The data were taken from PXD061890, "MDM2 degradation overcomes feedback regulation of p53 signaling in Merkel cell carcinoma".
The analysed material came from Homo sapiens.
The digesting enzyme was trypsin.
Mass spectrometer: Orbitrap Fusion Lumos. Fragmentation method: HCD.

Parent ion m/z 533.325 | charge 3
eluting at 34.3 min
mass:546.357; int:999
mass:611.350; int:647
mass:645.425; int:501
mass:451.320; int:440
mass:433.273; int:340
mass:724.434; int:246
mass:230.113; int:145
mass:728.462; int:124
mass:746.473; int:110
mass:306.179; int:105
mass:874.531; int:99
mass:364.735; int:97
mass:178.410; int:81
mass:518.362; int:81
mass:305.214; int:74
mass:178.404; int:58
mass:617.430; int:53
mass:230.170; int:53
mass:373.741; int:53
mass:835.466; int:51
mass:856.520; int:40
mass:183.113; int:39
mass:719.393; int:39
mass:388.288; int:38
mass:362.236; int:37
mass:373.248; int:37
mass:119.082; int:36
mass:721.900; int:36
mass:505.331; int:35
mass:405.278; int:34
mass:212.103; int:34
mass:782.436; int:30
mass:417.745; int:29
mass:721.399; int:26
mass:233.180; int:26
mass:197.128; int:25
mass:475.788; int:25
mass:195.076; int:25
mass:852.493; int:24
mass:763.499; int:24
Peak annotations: 546.357 is b3, 611.350 is y2, 645.425 is b4, 451.320 is y1, 433.273 is b2, 724.434 is y3, 230.113 is int. TQ, 728.462 is b5-H2O, 746.473 is b5, 306.179 is y2++, 874.531 is b6, 518.362 is a3, 305.214 is tag ion, 617.430 is a4, 835.466 is y4-NH3, 856.520 is b6-H2O, 362.236 is b1, 405.278 is a2, 212.103 is int. TQ-H2O, 852.493 is y4
Candidate sequences:
1) (tmtpro)-GALVTQLC(cam)K(tmtpro) [99%]
Formula: C58[13C]14H126N14[15N]4O19S
Calculated mass: 1596.9518 Da
Intensity explained: 84%
Backbone bonds with an ion: 8 of 8
Taxon: Homo sapiens
Measured neutral mass: 1596.953 Da
Order taken from the database: none